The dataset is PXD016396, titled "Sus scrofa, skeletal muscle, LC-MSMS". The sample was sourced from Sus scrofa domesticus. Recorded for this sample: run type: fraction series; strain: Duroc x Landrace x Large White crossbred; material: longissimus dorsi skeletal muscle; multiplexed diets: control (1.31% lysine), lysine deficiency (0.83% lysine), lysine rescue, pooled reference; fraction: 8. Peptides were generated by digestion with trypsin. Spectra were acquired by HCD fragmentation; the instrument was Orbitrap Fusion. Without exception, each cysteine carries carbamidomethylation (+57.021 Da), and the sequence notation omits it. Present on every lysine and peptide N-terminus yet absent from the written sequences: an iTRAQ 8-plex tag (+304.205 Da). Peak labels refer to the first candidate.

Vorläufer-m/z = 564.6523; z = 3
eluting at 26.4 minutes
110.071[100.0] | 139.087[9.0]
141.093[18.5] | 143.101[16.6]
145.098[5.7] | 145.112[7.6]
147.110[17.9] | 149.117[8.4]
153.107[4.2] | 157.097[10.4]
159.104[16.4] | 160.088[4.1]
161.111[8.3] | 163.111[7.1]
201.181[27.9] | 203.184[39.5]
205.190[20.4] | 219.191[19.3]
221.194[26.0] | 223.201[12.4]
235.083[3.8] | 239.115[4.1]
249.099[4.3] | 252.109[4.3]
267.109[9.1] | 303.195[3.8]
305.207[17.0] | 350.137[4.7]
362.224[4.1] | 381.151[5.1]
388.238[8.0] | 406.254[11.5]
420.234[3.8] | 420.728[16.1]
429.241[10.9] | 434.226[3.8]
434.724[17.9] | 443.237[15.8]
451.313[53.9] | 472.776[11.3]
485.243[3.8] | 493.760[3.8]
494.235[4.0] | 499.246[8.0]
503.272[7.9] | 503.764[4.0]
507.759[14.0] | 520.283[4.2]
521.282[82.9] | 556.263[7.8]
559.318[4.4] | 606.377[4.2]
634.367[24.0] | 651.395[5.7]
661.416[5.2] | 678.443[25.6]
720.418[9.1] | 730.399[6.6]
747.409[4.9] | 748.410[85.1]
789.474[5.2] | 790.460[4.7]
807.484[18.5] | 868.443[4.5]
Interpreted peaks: 451.31 y1 +K, 678.44 y3 +NL, 807.48 y4 +E, 472.78 y5^2 +H, 406.25 b1 +T, 521.28 b2 +D, 634.37 b3 +L, 748.41 b4 +N, 443.24 b5^2 +H, 507.76 b6^2 +E, 661.42 y3-NH3, 789.47 y4-H2O, 790.46 y4-NH3, 503.27 b2-H2O, 730.40 b4-H2O, 868.44 b5-NH3, 434.23 b5-H2O^2, 434.72 b5-NH3^2, 499.25 b6-NH3^2, 556.26 b7-NH3^2, 606.38 a3, 720.42 a4, 252.11 int(NH), 267.11 int(HE), 381.15 int(NHE), 494.24 int(LNHE), 110.07 imm(H)
First choice: TDLNHENLK
Probability correct: 0.99
Other possibilities: none in contention
Error: -6.7 ppm | Share of listed intensity explained: 58% | Backbone bonds with an ion: 7 of 8 | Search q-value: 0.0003 | Protein's organism: Sus scrofa | Measured neutral mass: 1690.935 Da | Order not shown by the fragments: N7-L8